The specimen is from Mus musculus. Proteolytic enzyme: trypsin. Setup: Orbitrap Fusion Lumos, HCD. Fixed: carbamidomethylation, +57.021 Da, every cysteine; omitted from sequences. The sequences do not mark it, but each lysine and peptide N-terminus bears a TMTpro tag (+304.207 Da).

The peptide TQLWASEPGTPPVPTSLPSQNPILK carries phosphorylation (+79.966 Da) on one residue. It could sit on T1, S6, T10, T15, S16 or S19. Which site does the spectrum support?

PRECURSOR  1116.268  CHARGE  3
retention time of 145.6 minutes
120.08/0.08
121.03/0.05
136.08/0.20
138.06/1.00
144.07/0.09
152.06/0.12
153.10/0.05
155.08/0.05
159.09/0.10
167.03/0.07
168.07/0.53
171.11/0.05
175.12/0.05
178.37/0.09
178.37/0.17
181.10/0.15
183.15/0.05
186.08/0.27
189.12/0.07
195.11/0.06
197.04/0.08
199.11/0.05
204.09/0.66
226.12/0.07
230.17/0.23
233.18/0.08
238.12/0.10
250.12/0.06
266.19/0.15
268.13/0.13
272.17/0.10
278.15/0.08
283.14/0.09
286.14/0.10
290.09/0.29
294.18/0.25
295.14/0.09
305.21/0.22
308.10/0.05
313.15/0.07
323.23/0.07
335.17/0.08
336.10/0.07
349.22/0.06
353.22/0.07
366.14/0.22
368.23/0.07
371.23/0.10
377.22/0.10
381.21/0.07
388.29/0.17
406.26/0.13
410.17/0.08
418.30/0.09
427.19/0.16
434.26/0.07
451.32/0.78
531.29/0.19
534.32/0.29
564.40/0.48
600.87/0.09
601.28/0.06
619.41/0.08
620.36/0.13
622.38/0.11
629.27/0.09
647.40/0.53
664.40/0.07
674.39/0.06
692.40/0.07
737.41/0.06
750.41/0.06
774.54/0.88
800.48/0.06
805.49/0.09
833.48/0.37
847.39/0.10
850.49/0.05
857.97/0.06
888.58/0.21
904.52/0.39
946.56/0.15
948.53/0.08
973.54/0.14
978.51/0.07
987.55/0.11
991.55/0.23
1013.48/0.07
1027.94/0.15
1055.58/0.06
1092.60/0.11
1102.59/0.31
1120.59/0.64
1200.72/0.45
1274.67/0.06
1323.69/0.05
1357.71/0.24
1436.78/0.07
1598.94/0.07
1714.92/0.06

T10 accounts for b6 at 991.55, b7 at 1120.59 and b9 at 1274.67, which S6 cannot do. Putting the modification on T10 matches y15++ at 946.56 and y12 at 1598.94; putting it on T15 does not. What is seen for y15++ at 946.56 and y12 at 1598.94 fits T10 and does not fit S16. Site: T10. Peptide: TQLWASEPGT(+79.97)PPVPTSLPSQNPILK.

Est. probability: 98%
Peak assignments:
int PG	155.08
imm. W	159.09
int PT-CO	171.11
int PT-H2O	181.10
int PP	195.11
int PT	199.11
int PTS-H2O	268.13
int PTS	286.14
int PPV	294.18
int PSQ-H2O	295.14
tag ion	305.21
int PSQ	313.15
int PGT(+79.97)	336.10
b1	406.26
int PSQN	427.19
y1	451.32
b2	534.32
y2	564.40
y8++	600.87
a3	619.41
int PGT(+79.97)PPV	629.27
b3	647.40
y4	774.54
a4	805.49
b4	833.48
y5	888.58
b5	904.52
y15++	946.56
b6-H2O	973.54
b6	991.55
a7	1092.60
b7-H2O	1102.59
b7	1120.59
y8	1200.72
b9	1274.67
b10-H3PO4	1357.71
y12	1598.94